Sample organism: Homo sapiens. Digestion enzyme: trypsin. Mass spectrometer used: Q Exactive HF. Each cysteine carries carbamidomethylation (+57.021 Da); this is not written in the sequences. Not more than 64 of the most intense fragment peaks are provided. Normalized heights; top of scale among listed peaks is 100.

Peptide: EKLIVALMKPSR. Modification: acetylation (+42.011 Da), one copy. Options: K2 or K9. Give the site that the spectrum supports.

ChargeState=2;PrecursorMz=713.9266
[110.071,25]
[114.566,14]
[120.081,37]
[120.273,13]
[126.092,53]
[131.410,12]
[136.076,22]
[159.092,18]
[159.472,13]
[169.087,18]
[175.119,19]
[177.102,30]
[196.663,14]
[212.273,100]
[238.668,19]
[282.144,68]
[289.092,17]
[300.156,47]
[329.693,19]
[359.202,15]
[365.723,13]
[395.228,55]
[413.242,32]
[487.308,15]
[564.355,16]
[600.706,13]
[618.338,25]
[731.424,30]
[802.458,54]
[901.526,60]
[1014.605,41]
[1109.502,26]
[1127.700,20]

The position is K2, as in EK[+42.0106]LIVALMKPSR. Putting the modification on K2 matches b2 at 300.156, y7 at 802.458 and y8 at 901.526; putting it on K9 does not.

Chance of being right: 99%
Fragment annotation: 175.119 y1; 359.202 y3; 487.308 y4; 618.338 y5; 731.424 y6; 802.458 y7; 901.526 y8; 1014.605 y9; 1127.700 y10; 564.355 y10^2; 300.156 b2; 413.242 b3; 282.144 b2-18; 395.228 b3-18; 126.092 imm(K(ac)-17)